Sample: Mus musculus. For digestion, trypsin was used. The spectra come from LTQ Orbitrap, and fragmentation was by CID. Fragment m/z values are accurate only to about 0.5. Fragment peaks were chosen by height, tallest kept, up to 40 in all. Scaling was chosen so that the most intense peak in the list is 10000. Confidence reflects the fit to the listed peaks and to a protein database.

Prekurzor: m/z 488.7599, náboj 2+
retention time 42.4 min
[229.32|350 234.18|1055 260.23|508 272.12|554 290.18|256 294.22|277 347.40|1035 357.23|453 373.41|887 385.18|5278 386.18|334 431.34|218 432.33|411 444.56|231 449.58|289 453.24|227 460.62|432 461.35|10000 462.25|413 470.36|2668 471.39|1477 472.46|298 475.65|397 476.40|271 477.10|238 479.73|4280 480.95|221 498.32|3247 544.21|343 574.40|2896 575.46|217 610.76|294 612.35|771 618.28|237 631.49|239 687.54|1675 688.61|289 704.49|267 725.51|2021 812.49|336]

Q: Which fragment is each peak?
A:
y2 234.18
y3 347.40
y4 461.35
y5 574.40
y6 687.54
b2 290.18
b2-H2O 272.12
b3-H2O 385.18
b4-H2O 498.32
b5-H2O 612.35
b6-H2O 725.51
b7-H2O 812.49
parent-H2O++ 479.73
y4 13C 462.25
y5 13C 575.46
y6 13C 688.61

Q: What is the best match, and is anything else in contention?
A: EC[+57.0215]LINISK - very high, 99%

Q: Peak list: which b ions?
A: b2.

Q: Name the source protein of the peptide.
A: Neurofibromin (Nf1, Q04690), residues 41 to 48.